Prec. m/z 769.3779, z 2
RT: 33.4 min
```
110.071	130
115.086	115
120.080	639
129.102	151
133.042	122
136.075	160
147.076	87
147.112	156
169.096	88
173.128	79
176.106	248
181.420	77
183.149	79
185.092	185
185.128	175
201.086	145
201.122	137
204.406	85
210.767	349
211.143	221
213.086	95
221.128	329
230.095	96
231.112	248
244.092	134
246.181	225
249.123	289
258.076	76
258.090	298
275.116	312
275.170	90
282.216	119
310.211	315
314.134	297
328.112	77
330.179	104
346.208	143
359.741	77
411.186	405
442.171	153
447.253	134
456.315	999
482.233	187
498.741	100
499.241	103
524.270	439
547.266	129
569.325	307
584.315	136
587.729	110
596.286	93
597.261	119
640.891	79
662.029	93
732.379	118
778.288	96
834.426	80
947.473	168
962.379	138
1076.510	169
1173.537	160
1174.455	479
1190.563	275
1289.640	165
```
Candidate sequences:
1. FTVNENTGDITAQK	0.99
Mods: none
Molecular formula: C65H104N18O25
Precursor error: -0.5 ppm
Intensity explained: 27%
Measured neutral mass: 1536.741 Da
Order not shown by the fragments: F1-T2, N6-T7, G8-I10
Peak annotations:
120.080	Imm-F
221.128	a2
249.123	b2
1190.563	y11
231.112	b2-H2O
1076.510	y10
947.473	y9
1289.640	y12
1173.537	y11-NH3
147.112	y1
129.102	y1-H2O
346.208	y3
447.253	y4
732.379	y7
330.179	b3-H2O
275.170	y2

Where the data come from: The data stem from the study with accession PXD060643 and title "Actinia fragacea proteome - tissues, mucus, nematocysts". Species: Actinia fragacea. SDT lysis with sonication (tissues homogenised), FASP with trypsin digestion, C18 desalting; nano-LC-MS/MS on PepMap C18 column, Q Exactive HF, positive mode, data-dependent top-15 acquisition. Sample conditions: extract: SDT buffer protein extract, trypsin digest. Proteins were digested with trypsin. The instrument was Q Exactive HF.